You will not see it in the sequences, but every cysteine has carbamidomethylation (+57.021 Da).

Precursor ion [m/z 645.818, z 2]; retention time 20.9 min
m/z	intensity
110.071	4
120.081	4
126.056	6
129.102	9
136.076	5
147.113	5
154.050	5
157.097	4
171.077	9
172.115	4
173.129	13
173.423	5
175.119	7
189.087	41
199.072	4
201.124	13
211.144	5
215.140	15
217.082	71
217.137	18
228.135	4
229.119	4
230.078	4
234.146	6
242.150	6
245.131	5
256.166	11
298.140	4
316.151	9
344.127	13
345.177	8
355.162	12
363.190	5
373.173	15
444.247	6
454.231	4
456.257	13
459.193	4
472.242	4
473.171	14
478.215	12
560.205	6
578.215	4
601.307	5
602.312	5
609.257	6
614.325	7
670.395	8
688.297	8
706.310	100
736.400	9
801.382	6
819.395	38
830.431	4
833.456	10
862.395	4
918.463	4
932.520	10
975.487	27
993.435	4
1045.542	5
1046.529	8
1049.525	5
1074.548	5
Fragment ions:
* 147.113 = y1
* 234.146 = y2
* 363.190 = y3
* 478.215 = y4
* 609.257 = y5
* 706.310 = y6
* 819.395 = y7
* 918.463 = y8
* 975.487 = y9
* 1074.548 = y10
* 217.082 = b2
* 316.151 = b3
* 373.173 = b4
* 472.242 = b5
* 129.102 = y1-H2O
* 345.177 = y3-H2O
* 688.297 = y6-H2O
* 801.382 = y7-H2O
* 199.072 = b2-H2O
* 298.140 = b3-H2O
* 355.162 = b4-H2O
* 454.231 = b5-H2O
* 189.087 = a2
* 444.247 = a5
* 157.097 = internal-VG
* 201.124 = internal-EV-CO
* 211.144 = internal-LP
* 229.119 = internal-EV
* 256.166 = internal-VGV
* 344.127 = internal-PMD
* 473.171 = internal-PMDE
* 560.205 = internal-PMDES
What it could be: {"SEVGVLPMDESK": "99%"}
Elemental formula: C54H91N13O21S
Monoisotopic mass: 1289.6173 Da
Intensity explained: 69%
Observed mass: 1289.621 Da
Specificity: one end was not made by the enzyme

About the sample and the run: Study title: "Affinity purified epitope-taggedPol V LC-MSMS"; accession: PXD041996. This one is from Arabidopsis thaliana. Sample details: strain: T87 cell line; material: cultured cells; genotype: stably expressing 3xFLAG-10xHis-NRPE1 and GFP; extract: anti-FLAG affinity purified Pol V complex; medium: JPL3 medium. Proteolysis: trypsin. Setup: Q Exactive, HCD.